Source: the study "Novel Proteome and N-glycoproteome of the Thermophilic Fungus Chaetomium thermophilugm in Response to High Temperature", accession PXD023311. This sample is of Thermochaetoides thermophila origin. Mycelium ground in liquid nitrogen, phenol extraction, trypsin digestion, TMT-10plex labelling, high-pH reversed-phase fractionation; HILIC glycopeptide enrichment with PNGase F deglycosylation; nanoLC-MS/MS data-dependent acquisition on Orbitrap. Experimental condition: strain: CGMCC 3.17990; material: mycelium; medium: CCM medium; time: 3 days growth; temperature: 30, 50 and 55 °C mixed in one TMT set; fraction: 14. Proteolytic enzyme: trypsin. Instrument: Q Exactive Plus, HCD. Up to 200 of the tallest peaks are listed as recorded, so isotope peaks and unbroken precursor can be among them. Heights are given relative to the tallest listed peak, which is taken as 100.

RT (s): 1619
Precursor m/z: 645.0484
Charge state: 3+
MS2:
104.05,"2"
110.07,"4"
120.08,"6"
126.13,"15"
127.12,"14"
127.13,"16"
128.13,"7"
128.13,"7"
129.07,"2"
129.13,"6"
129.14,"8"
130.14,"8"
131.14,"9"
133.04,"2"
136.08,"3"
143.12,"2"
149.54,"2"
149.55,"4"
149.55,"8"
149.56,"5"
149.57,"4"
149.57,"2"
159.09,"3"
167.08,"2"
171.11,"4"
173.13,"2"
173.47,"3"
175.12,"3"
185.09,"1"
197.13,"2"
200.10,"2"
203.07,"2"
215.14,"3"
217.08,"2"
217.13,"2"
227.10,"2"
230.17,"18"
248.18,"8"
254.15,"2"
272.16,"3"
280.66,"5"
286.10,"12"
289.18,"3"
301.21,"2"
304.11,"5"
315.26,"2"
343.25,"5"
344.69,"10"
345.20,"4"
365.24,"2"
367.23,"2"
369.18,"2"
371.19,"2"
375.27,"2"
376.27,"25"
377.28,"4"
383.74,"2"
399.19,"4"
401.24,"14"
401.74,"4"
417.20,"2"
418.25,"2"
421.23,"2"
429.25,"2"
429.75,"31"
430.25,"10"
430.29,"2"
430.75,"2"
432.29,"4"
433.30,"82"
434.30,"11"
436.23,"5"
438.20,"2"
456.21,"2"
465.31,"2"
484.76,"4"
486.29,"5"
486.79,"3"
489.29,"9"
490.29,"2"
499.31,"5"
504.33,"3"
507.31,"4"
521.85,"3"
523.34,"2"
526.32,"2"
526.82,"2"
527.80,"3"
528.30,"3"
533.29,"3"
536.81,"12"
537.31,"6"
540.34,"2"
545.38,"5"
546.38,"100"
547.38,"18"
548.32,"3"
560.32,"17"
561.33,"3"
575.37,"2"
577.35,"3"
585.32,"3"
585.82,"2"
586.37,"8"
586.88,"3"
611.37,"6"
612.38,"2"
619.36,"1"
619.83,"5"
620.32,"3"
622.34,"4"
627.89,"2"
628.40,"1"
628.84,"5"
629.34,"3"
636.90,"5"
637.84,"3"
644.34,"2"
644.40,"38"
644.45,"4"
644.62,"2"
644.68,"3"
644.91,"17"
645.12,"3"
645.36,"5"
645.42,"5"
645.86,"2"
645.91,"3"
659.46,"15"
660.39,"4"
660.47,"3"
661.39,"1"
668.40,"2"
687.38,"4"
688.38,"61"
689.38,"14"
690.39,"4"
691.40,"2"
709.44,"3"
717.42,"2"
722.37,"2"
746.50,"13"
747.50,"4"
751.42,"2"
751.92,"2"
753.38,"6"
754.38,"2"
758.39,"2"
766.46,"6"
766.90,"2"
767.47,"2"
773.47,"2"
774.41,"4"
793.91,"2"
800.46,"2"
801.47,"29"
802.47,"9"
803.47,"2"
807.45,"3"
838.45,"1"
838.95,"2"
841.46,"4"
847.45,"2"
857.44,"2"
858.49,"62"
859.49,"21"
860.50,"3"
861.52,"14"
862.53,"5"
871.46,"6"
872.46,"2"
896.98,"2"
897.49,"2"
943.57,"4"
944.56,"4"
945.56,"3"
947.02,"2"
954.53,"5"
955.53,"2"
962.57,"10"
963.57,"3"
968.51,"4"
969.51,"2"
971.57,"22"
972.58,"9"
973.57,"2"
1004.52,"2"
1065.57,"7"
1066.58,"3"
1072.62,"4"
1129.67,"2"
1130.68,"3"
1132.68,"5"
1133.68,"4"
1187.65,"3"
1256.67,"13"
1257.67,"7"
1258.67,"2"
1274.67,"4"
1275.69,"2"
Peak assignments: reporter ion 126.13 | reporter ion 127.12 | reporter ion 127.13 | reporter ion 128.13 | reporter ion 128.13 | reporter ion 129.13 | reporter ion 129.14 | reporter ion 130.14 | reporter ion 131.14 | int. LG-CO 143.12 | int. LG 171.11 | int. LT-H2O 197.13 | int. AQ 200.10 | int. DS 203.07 | int. LT 215.14 | int. TD 217.08 | cleaved tag 230.17 | int. GLT-H2O 254.15 | int. GLT 272.16 | int. TDS-H2O 286.10 | int. TDS 304.11 | y5-NH3++ 365.24 | y1 376.27 | y1 isotope 377.28 | int. LTDS 417.20 | b2 418.25 | y2 433.30 | y2 isotope 434.30 | b3 489.29 | b3 isotope 490.29 | y3 546.38 | y3 isotope 547.38 | b4 560.32 | b4 isotope 561.33 | y4 659.46 | a5 660.39 | y4 isotope 660.47 | b5 688.38 | b5 isotope 689.38 | b5 2nd isotope 690.39 | b5 3rd isotope 691.40 | y5 746.50 | y5 isotope 747.50 | a6 773.47 | y14-NH3++ 800.46 | b6 801.47 | b6 isotope 802.47 | b6 2nd isotope 803.47 | b7-NH3 841.46 | b7 858.49 | b7 isotope 859.49 | b7 2nd isotope 860.50 | y6 861.52 | y6 isotope 862.53 | a8 943.57 | y7-H2O 944.56 | y7-H2O isotope 945.56 | y7 962.57 | y7 isotope 963.57 | b8 971.57 | b8 isotope 972.58 | b8 2nd isotope 973.57 | b9 1072.62 | y9 1132.68 | y9 isotope 1133.68 | b10 1187.65 | b11-H2O 1256.67 | b11-H2O isotope 1257.67 | b11-H2O 2nd isotope 1258.67 | b11 1274.67 | b11 isotope 1275.69
Putative peptide: [TMT6plex]-STAAQLGLTDSIIGK[TMT6plex]
Confidence in the match: confident
Modified residues: a TMT 6/10/11-plex tag on the N-terminus and a TMT 6/10/11-plex tag on K15; Elemental formula: C79[13C]8H151N19[15N]2O27; Precursor mass error: -3.3 ppm; Share of listed intensity explained: 61%; Backbone bonds with an ion: 13 of 14; From protein: acetyl-CoA C-acyltransferase (CTHT_0045020, G0S994); Species: Chaetomium thermophilum; Measured neutral mass: 1932.123 Da